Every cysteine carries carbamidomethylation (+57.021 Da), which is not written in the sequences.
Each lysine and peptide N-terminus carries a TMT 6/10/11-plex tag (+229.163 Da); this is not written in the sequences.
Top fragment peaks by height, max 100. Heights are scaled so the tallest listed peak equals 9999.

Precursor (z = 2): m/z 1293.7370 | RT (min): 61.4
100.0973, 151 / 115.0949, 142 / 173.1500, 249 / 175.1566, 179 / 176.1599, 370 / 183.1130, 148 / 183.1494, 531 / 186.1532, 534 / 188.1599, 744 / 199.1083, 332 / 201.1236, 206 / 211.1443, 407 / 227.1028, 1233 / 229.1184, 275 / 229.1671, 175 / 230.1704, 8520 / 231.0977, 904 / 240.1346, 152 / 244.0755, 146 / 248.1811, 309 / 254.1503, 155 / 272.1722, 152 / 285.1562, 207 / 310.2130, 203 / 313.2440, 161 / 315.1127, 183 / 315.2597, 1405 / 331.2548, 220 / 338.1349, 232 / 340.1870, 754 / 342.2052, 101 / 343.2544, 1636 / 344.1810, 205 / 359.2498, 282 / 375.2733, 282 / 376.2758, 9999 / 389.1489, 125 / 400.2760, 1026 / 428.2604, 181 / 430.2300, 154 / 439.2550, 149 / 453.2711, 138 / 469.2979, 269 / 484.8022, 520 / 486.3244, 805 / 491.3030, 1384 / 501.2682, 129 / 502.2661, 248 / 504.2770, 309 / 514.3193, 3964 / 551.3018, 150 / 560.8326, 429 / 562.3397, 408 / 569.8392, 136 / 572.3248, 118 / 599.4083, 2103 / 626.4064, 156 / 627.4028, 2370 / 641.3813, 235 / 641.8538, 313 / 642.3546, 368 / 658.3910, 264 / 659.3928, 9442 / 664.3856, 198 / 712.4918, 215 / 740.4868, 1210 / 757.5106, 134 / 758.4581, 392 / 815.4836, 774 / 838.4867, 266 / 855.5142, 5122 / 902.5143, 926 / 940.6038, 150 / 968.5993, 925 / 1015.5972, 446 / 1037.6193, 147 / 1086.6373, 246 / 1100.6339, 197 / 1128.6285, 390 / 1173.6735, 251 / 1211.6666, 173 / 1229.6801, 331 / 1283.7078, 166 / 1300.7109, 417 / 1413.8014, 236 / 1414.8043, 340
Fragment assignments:
int(LS-H2O) 183.1130
int(LS) 201.1236
int(LD) 229.1184
tag ion 230.1704
int(GVP) 254.1503
int(GNI) 285.1562
a1 315.2597
int(ILD) 342.2052
b1 343.2544
y1-NH3 359.2498
y1 376.2758
int(DLC) 389.1489
b2 400.2760
a3 486.3244
y2 491.3030
b3 514.3193
y3 562.3397
a4 599.4083
b4 627.4028
y4-H2O 641.3813
y4 659.3928
a5 712.4918
b5 740.4868
y5 758.4581
y6 815.4836
b6-NH3 838.4867
b6 855.5142
y7 902.5143
a7 940.6038
b7 968.5993
y8 1015.5972
y9 1086.6373
a8 1100.6339
b8 1128.6285
y10 1173.6735
b9-H2O 1211.6666
b9 1229.6801
b10 1300.7109
b11 1413.8014
b11 isotope 1414.8043
Ranked matches: {"IGNILDLCTALSALSGVPADK": 0.99}
PTMs: only the fixed ones
Elemental formula: C108[13C]8H198N26[15N]2O35S
Intensity explained: 81%
Bonds covered: 20 of 20
Source protein: Ubiquitin carboxyl-terminal hydrolase 15 (Usp15, Q8R5H1)
Position in protein: 499-519
Species: Mus musculus
Neutral mass: 2585.459 Da
Residues the ladder does not order: none

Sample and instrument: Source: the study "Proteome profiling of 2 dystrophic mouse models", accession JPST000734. The specimen is from Mus musculus. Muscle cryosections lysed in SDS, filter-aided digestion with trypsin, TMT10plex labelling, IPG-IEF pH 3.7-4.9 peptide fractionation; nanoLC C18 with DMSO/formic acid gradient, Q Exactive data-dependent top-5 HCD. The sample: strain: C57BL/6 background; material: tibialis anterior muscle; health: mixed: healthy and Duchenne muscular dystrophy models; time: 16 weeks of age; multiplexed genotypes: wild type, mdx, mdx52 (3 mice each); fraction: IEF fraction 30. The digestion used trypsin. The mass spectrometer used was Q Exactive, with HCD as the fragmentation method.